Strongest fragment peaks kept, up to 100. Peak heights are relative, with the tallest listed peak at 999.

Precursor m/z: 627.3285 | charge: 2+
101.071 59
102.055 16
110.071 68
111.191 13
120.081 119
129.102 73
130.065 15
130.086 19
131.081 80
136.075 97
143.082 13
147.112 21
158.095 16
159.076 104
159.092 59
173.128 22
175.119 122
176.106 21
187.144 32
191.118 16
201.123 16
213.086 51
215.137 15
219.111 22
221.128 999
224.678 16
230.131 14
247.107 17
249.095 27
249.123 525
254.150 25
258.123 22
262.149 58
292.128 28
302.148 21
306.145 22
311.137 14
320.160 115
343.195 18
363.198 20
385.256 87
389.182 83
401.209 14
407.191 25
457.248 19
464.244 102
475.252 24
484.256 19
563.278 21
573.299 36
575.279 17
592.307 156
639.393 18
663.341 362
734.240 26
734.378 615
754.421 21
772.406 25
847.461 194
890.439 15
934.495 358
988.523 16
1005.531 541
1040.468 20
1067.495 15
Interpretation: TFASLAAQTTSR
Probability correct: 0.99
Other possibilities: none
Modified residues: none
Calculated mass: 1252.6412 Da
Explained intensity: 83%
Measured neutral mass: 1252.642 Da
Cleavage: one end was not made by the enzyme
Marked peaks: a2 at 221.13; y7 at 734.38; y10 at 1005.53; b2 at 249.12; y6 at 663.34; y9 at 934.50; y8 at 847.46; y5 at 592.31; y1 at 175.12; F immonium at 120.08; b3 at 320.16; internal-AS at 159.08; y4 at 464.24; b4-H2O at 389.18; internal-AS-CO at 131.08; Q immonium at 101.07; y2 at 262.15; b6-H2O at 573.30; b4 at 407.19; internal-SL-CO at 173.13; internal-FA at 219.11; internal-FAS at 306.15; b3-H2O at 302.15; y3 at 363.20; internal-ASLA at 343.20; y5-NH3 at 575.28; internal-SL at 201.12; y1-NH3 at 158.10; internal-FA-CO at 191.12; internal-AA at 143.08

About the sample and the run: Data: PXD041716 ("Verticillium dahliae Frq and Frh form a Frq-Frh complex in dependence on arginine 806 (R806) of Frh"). The material is from Verticillium dahliae JR2. Conditions of this sample: strain: JR2; material: mycelium; medium: simulated xylem medium; time: 2 days; extract: GFP pull-down eluate. The enzyme used for digestion was trypsin. Mass spectrometer: Q Exactive HF. Where isotope peaks gave a fragment's charge, it was converted to its singly charged m/z.